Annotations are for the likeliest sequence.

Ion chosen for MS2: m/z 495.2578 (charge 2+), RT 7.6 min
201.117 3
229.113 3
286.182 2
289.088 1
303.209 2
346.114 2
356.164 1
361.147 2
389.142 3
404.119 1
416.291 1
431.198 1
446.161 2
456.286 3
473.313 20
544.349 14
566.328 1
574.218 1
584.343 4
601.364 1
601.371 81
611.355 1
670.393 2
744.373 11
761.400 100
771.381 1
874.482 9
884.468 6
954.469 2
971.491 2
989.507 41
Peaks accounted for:
303.209: y2 +KR
416.291: y3 +L
473.313: y4 +G
544.349: y5 +A
601.371: y6 +G
761.400: y7 +C(+57.02)
874.482: y8 +L
229.113: b2 +DL
389.142: b3 +C(+57.02)
446.161: b4 +G
574.218: b6 +AG
286.182: y2-NH3
456.286: y4-NH3
584.343: y6-NH3
744.373: y7-NH3
201.117: a2
361.147: a3
989.507: precursor
346.114: internal-C(+57.02)GAG
Putative peptide: DLC(+57.02)GAGLKR 0.99
Modifications: carbamidomethylation on C3
Calculated monoisotopic mass: 988.5124 Da
Mass error: -11.5 ppm
Explained intensity: 94%
Bonds covered: 7 of 8
Order taken from the database: K8-R9

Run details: Digestion enzyme: trypsin.